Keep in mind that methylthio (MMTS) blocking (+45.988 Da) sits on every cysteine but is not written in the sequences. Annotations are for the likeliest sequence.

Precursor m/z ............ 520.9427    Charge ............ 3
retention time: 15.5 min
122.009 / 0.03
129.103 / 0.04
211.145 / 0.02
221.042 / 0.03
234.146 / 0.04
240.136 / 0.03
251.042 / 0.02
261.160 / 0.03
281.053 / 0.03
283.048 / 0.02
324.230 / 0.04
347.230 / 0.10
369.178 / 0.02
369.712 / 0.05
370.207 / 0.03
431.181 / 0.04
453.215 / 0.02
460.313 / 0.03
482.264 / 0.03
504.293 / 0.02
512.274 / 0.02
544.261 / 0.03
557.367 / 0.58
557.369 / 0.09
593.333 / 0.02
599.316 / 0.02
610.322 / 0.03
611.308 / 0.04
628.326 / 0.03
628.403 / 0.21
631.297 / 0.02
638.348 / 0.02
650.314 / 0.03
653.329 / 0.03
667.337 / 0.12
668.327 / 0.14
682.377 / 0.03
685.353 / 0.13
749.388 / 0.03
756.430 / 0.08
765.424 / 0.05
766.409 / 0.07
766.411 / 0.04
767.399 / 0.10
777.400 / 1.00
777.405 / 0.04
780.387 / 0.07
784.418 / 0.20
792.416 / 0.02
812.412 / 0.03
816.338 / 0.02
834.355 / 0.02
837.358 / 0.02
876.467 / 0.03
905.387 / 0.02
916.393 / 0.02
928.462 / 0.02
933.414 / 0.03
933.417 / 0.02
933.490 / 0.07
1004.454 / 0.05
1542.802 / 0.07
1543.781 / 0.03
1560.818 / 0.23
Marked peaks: 234.146 is y2 +SK | 347.230 is y3 +L | 460.313 is y4 +I | 557.367 is y5 +P | 628.403 is y6 +A | 777.400 is y7 +C | 876.467 is y8 +V | 933.490 is y9 +G | 628.326 is b5 | 685.353 is b6 +G | 784.418 is b7 +V | 933.417 is b8 +C | 1004.454 is b9 +A | 129.103 is y1-H2O | 240.136 is b2-NH3 | 369.178 is b3-NH3 | 482.264 is b4-NH3 | 610.322 is b5-H2O | 611.308 is b5-NH3 | 667.337 is b6-H2O | 668.327 is b6-NH3 | 766.409 is b7-H2O | 767.399 is b7-NH3 | 916.393 is b8-NH3 | 756.430 is a7 | 1560.818 is prec | 211.145 is int PI | 221.042 is int CA | 324.230 is int PIL | 431.181 is int CAPI
Leading candidate: QKELEGVCAPILSK (confidence 99%)
PTMs: only the fixed ones
Elemental formula: C67H117N17O21S2
Calculated monoisotopic mass: 1559.8051 Da
Precursor error: +0.7 ppm
Intensity explained: 76%
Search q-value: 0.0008
Protein: Heat shock 70 kDa protein 4 (P11145)
Location: 599-612
Neutral mass: 1559.806 Da

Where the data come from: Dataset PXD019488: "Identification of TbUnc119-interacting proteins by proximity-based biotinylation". The sample under study is from Trypanosoma brucei. Digestion protease: trypsin. MS instrument: TripleTOF 5600.